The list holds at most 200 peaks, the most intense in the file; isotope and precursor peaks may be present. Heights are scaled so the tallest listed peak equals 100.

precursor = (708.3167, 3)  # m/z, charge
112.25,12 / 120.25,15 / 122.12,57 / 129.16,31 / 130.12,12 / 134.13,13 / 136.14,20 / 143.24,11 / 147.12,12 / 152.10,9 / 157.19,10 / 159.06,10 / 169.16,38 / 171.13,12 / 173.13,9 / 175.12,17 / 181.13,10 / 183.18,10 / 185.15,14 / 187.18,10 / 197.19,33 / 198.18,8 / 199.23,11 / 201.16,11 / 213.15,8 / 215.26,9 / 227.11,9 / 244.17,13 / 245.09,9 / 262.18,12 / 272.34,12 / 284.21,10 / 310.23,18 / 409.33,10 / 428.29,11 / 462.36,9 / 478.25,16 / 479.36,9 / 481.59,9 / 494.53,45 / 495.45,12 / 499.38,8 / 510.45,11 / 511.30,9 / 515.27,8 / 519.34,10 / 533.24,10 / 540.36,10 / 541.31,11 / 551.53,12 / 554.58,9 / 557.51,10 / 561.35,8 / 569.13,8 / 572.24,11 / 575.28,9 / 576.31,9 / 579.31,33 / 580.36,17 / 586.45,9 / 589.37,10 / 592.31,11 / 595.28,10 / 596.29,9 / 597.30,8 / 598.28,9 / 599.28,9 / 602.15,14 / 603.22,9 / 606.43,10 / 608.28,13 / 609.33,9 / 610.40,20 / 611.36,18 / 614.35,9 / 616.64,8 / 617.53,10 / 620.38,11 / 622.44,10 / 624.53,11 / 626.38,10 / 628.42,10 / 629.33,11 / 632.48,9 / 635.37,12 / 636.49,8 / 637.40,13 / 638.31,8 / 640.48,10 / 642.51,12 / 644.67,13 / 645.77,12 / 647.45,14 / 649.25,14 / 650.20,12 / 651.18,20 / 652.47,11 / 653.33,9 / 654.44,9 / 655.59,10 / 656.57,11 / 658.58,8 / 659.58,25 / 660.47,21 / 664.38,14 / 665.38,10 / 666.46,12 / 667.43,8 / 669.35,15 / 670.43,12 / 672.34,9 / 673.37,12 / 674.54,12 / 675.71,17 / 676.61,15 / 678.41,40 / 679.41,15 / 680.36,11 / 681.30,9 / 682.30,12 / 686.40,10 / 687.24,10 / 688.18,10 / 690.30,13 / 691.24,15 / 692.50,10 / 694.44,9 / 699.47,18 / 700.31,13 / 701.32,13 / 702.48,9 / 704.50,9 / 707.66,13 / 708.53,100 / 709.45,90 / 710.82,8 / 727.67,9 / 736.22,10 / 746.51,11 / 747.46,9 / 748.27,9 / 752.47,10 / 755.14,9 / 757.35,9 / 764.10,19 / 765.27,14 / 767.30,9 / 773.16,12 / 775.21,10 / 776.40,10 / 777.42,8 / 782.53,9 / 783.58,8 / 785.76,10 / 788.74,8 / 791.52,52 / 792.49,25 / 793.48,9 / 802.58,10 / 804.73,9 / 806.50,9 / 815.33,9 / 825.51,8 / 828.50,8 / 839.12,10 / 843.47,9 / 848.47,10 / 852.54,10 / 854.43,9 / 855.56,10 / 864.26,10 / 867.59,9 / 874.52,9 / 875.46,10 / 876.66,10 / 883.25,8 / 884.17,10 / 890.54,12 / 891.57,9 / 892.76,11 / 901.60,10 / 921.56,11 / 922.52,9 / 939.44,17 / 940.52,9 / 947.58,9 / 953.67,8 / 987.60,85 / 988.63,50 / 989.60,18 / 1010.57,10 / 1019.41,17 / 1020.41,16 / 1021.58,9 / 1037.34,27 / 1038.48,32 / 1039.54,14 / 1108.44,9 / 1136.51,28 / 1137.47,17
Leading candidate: HT[Phospho]GSGEDESGVPVLVTSESR
How sure: possible
Not ruled out: HTGS[Phospho]GEDESGVPVLVTSESR (possible)
Taxon: Homo sapiens
Labelled peaks under the best match: 175.12 y1, 262.18 y2, 478.25 y4, 579.31 y5, 678.41 y6, 791.52 y7, 890.54 y8, 987.60 y9, 494.53 y9++, 802.58 y15++, 874.52 y17++, 649.25 b6, 1037.34 b10, 519.34 b10++, 1136.51 b11, 1038.48 b11-H3PO4, 580.36 y5 isotope, 679.41 y6 isotope, 792.49 y7 isotope, 988.63 y9 isotope, 1039.54 b11-H3PO4 isotope, 1137.47 b11 isotope

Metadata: The sample derives from Homo sapiens. Sample details: material: formalin-fixed paraffin-embedded brain tissue; clinical group: normal brain. The instrument used was Orbitrap Fusion Lumos. The fragment scans are low resolution (about ±0.5 m/z).